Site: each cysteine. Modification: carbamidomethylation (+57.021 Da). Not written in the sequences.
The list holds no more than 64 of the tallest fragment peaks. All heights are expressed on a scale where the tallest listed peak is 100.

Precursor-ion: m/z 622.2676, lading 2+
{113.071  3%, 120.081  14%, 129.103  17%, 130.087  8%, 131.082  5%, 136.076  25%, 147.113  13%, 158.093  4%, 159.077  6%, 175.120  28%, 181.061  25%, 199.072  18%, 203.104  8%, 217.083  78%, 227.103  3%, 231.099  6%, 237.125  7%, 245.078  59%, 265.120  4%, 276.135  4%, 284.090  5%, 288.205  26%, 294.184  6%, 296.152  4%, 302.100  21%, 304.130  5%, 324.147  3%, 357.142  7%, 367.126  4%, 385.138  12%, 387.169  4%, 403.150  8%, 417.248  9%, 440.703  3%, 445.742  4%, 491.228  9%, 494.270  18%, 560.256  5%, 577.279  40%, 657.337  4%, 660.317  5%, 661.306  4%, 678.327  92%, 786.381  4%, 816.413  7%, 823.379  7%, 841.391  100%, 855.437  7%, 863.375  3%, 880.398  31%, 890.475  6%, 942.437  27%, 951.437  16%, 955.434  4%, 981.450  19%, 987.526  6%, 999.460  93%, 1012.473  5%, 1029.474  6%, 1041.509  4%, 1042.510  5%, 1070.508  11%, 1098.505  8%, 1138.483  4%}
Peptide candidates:
1. DEGTYTCELR	99%
Modifications: only the fixed ones | Formula: C50H78N14O21S | Monoisotopic mass: 1242.5187 Da | Precursor mass error: +1.6 ppm | Matched intensity: 69% | Bond coverage: 8 of 9 | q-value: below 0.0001 | Organism: Zalophus californianus | Precursor neutral mass: 1242.521 Da
Peak assignments:
{113.071  3% "?", 120.081  14% "?", 129.103  17% "?", 130.087  8% "?", 131.082  5% "internal GT-CO", 136.076  25% "imm Y", 147.113  13% "?", 158.093  4% "y1-NH3", 159.077  6% "internal GT", 175.120  28% "y1", 181.061  25% "?", 199.072  18% "?", 203.104  8% "?", 217.083  78% "a2", 227.103  3% "?", 231.099  6% "?", 237.125  7% "internal TY-CO", 245.078  59% "b2", 265.120  4% "internal TY", 276.135  4% "?", 284.090  5% "b3-H2O", 288.205  26% "y2", 294.184  6% "?", 296.152  4% "?", 302.100  21% "b3", 304.130  5% "?", 324.147  3% "?", 357.142  7% "?", 367.126  4% "?", 385.138  12% "b4-H2O", 387.169  4% "?", 403.150  8% "b4", 417.248  9% "y3", 440.703  3% "?", 445.742  4% "?", 491.228  9% "y8-H2O^2", 494.270  18% "?", 560.256  5% "y4-NH3", 577.279  40% "y4", 657.337  4% "?", 660.317  5% "y5-H2O", 661.306  4% "y5-NH3", 678.327  92% "y5", 786.381  4% "?", 816.413  7% "?", 823.379  7% "y6-H2O", 841.391  100% "y6", 855.437  7% "?", 863.375  3% "?", 880.398  31% "?", 890.475  6% "?", 942.437  27% "y7", 951.437  16% "?", 955.434  4% "?", 981.450  19% "y8-H2O", 987.526  6% "?", 999.460  93% "y8", 1012.473  5% "?", 1029.474  6% "?", 1041.509  4% "?", 1042.510  5% "?", 1070.508  11% "?", 1098.505  8% "?", 1138.483  4% "?"}

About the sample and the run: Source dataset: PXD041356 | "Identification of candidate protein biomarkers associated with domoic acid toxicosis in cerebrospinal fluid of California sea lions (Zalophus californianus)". Organism(s): Zalophus californianus. Conditions of this sample: material: cerebrospinal fluid; setting: stranded animals in rehabilitation, collected post-mortem. Proteins were digested with trypsin. Instrument used: Orbitrap Fusion Lumos.